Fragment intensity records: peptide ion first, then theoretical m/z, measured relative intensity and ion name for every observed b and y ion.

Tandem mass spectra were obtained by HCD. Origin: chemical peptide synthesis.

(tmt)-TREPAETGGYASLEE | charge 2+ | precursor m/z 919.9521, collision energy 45
148.060 200 y1
277.103 20 y2
331.218 180 b1
487.319 260 b2
507.775 140 b7++
536.285 529 b8++
564.796 999 b9++
616.362 160 b3
646.328 320 b10++
681.846 80 b11++
725.362 20 b12++
784.451 130 b5
913.494 190 b6
1014.542 30 b7
1071.563 90 b8
1128.585 490 b9
1291.648 50 b10
1362.685 20 b11

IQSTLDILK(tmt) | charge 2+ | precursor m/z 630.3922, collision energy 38
242.150 440 b2
329.182 60 b3
376.276 999 y1
430.230 30 b4
489.360 919 y2
602.444 529 y3
717.471 559 y4
830.555 240 y5
931.603 120 y6
1018.635 350 y7

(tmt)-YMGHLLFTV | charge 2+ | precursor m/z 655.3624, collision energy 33
110.071 60 Imm-H
118.086 20 y1
219.134 240 y2
359.681 989 b4++
366.202 30 y3
393.234 20 b1
416.223 999 b5++
472.765 509 b6++
524.274 20 b2
546.299 120 b7++
581.295 110 b3
718.354 340 b4
944.523 80 b6
1091.591 80 b7

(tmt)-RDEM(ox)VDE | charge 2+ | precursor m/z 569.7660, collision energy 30
148.060 110 y1
263.087 230 y2
389.192 70 b4++
438.726 140 b5++
496.239 999 b6++
501.298 130 b2
630.341 70 b3

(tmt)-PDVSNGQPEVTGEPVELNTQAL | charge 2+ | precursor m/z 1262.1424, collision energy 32
132.102 40 y1
331.198 50 y3
432.245 40 y4
442.250 160 b2
541.318 120 b3
546.288 40 y5
628.350 60 b4
742.393 120 b5
799.415 80 b6
927.473 999 b7
984.536 170 y9
1153.569 210 b9
1252.637 270 b10
1353.685 110 b11
1410.706 50 b12
1539.749 330 b13
1735.870 50 b15